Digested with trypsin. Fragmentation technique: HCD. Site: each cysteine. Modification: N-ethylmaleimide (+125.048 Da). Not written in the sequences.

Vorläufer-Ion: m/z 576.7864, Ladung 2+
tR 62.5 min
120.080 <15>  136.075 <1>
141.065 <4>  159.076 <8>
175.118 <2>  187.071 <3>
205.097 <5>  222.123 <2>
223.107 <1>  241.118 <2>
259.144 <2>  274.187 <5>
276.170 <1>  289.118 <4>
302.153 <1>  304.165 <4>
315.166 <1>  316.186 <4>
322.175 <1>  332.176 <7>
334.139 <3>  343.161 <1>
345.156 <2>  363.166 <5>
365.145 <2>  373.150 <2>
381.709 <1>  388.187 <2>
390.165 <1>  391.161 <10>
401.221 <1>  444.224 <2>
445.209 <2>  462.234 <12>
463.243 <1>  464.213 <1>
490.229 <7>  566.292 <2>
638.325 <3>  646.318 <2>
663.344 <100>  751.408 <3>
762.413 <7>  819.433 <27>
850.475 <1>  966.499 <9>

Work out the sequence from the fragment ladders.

At charge 2+, a precursor m/z of 576.7864 gives a neutral mass of 1151.558 Da.

y ladder, read from the C-terminal end, beginning with water plus a proton (19.018):
y1 175.118: +156.100 = R
y2 274.187: +99.069 = V
y4 566.292: +292.105 = a gap that may be E + Y (this step gives no order)
y5 663.344: +97.052 = P
y6 762.413: +99.069 = V
y7 819.433: +57.020 = G
y8 966.499: +147.066 = F
From the last y ion to the whole peptide (MH+): 186.07 = a gap that may be W, or A + D, or E + G (this step gives no order)

b series (read from the N-terminus; start 1.007, a proton):
b(n) 187.071: +186.064 = a gap that may be W, or A + D, or E + G (this step gives no order)
b(n) 334.139: +147.068 = F
b(n) 391.161: +57.022 = G
b(n) 490.229: +99.068 = V

Result: <gap 186.064>FGVP<gap 292.105>VR, incomplete where a mass is shown.

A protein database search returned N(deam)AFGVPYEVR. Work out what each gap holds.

N(deam)A weighs 186.064, for the gap of 186.064.
YE weighs 292.106, for the gap of 292.105.
The whole peptide comes to 1151.561 Da, against 1151.558 measured.

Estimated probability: 98%
Fragment matches:
120.080 imm. F
136.075 imm. Y
159.076 a2
175.118 y1
187.071 b2
205.097 int(FG)
274.187 y2
304.165 int(FGV)
332.176 y5²⁺
334.139 b3
363.166 a4
373.150 b4-H2O
381.709 y6²⁺
390.165 int(PYE)
391.161 b4
401.221 int(FGVP)
462.234 a5
490.229 b5
566.292 y4
646.318 y5-NH3
663.344 y5
762.413 y6
819.433 y7
966.499 y8